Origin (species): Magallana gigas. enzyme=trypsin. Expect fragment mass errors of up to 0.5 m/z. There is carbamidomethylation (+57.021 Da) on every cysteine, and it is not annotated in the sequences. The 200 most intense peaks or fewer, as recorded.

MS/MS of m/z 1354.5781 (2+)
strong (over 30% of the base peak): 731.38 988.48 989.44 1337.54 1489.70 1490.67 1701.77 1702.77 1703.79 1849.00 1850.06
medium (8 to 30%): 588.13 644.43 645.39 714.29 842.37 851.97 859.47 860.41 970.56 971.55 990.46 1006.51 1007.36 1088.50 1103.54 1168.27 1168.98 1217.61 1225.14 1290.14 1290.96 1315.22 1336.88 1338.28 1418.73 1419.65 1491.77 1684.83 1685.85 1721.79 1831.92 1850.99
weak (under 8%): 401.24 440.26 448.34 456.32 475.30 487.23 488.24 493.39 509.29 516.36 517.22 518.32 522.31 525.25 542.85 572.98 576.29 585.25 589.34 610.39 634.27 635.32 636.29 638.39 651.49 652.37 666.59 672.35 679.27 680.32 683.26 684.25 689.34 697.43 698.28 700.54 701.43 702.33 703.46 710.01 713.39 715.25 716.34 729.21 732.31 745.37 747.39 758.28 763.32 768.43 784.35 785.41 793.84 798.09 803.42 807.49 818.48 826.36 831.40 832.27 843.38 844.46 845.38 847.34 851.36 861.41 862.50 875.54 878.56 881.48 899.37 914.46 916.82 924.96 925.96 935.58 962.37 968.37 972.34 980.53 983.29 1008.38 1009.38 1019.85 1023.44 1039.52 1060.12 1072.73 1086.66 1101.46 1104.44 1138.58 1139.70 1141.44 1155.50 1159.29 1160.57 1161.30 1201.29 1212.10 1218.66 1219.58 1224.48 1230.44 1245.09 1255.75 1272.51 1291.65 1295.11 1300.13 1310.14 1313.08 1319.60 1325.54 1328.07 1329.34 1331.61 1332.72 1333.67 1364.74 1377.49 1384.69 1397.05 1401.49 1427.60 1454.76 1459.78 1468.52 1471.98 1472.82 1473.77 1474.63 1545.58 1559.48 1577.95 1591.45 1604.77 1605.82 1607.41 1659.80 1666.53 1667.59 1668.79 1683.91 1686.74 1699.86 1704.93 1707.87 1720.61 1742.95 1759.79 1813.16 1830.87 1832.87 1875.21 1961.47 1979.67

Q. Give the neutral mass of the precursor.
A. Neutral mass = 2 × (m/z − 1.00728) = 2707.142 Da.

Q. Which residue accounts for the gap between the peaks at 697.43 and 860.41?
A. The spacing comes out at 162.98. That corresponds to tyrosine (Y), residue mass 163.06.

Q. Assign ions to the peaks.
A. {"448.34": "y4", "644.43": "y6", "731.38": "y7", "859.47": "y8", "988.48": "y9", "1103.54": "y10", "1217.61": "y11", "1331.61": "y12", "1418.73": "y13", "1489.70": "y14", "1604.77": "y15", "1701.77": "y16", "1849.00": "y17", "1006.51": "y18(2+)", "1168.27": "y20(2+)", "1290.14": "y22(2+)", "697.43": "b5", "860.41": "b6", "1007.36": "b7", "1219.58": "b9", "1377.49": "b11", "1720.61": "b14", "713.39": "y7-H2O", "714.29": "y7-NH3", "970.56": "y9-H2O", "1683.91": "y16-H2O", "1684.83": "y16-NH3", "1830.87": "y17-H2O", "516.36": "b4-H2O", "679.27": "b5-H2O", "842.37": "b6-H2O", "1272.51": "b10-H2O", "1831.92": "y17-NH3 or b15-H2O", "645.39": "y6 iso1", "680.32": "b5-H2O iso1", "698.28": "b5 iso1", "715.25": "y7-NH3 iso1", "732.31": "y7 iso1", "843.38": "b6-H2O iso1", "861.41": "b6 iso1", "971.55": "y9-H2O iso1", "989.44": "y9 iso1", "1008.38": "b7 iso1", "1218.66": "y11 iso1", "1332.72": "y12 iso1", "1419.65": "y13 iso1", "1490.67": "y14 iso1", "1685.85": "y16-NH3 iso1", "1702.77": "y16 iso1", "1721.79": "b14 iso1", "1850.06": "y17 iso1"}

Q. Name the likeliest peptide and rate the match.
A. EMLCYYFPDASNNDEKSPVSEGR (prob. 99%)

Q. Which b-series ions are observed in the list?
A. b5, b6, b7, b9, b11 and b14.